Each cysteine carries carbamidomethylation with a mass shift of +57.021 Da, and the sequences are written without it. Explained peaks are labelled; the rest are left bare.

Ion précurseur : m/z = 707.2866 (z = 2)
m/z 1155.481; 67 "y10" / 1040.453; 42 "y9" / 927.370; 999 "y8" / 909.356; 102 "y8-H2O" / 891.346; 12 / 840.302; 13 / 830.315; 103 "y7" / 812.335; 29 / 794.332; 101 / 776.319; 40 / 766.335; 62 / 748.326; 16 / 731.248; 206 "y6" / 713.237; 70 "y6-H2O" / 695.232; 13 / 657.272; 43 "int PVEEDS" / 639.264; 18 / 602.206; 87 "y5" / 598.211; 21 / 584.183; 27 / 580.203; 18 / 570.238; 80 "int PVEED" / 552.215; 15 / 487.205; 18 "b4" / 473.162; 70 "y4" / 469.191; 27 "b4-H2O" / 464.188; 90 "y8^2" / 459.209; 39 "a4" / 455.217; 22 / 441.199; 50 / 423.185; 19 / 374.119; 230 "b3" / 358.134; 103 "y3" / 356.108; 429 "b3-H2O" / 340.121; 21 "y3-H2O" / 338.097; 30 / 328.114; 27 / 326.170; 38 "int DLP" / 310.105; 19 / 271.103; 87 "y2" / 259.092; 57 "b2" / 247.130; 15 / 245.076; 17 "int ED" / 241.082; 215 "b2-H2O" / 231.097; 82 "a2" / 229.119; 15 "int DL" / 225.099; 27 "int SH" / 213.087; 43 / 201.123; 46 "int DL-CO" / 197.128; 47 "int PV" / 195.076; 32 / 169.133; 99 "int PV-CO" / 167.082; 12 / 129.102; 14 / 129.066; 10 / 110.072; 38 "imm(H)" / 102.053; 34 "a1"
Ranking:
- EEDLPVEEDSHD - 99%
Elemental formula: C57H84N14O28
Monoisotopic mass: 1412.5579 Da
Precursor error: +0.5 ppm
Share of listed intensity explained: 84%
Bond coverage: 9 of 11
Organism: Sordaria macrospora

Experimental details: Species sampled: Sordaria macrospora. Sample details: strain: R19027 (wild type); genotype: wild type; genome: PRJNA391581; material: mycelium; time: 7 days; medium: BMM liquid medium; method: trypsin digestion, pH 8. Digestion enzyme: trypsin.